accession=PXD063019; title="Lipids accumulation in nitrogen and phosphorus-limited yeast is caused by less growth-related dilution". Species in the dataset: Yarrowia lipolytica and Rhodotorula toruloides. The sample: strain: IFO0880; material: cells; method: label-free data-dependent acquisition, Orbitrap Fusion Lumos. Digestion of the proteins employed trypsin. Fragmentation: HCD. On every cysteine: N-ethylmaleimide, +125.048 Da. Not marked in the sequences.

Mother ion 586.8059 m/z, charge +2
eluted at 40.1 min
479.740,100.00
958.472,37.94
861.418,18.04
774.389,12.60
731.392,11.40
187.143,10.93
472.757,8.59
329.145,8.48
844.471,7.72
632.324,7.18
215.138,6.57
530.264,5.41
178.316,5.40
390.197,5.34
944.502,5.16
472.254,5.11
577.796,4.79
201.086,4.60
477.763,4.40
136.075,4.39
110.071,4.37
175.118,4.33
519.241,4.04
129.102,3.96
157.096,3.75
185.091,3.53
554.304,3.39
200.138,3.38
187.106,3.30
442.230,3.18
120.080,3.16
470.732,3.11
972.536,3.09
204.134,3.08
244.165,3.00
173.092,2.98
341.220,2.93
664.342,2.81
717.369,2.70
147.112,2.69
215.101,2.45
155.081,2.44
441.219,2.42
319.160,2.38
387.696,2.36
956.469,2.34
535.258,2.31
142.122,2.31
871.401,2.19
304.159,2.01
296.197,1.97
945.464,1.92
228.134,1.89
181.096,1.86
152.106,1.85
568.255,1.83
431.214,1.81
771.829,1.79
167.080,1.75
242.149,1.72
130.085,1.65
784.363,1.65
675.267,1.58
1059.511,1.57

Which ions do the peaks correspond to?
175.118 is y1 +R, 304.159 is y2 +E, 441.219 is y3 +H, 554.304 is y4 +L, 717.369 is y5 +Y, 774.389 is y6 +G, 387.696 is y6^2, 861.418 is y7 +S, 431.214 is y7^2, 958.472 is y8 +P, 479.740 is y8^2, 1059.511 is y9 +T, 530.264 is y9^2, 215.138 is b2 +LT, 470.732 is y8-H2O^2, 187.143 is a2, 577.796 is parent-H2O^2, 157.096 is internal PS-CO, 167.080 is internal PS-H2O, 185.091 is internal PS, 110.071 is imm(H), 136.075 is imm(Y)

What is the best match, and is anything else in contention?
LTPSGYLHER
Assignment confidence: firm, 99%

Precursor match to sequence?
The computed m/z is 586.8066; the error is therefore -1.1 ppm.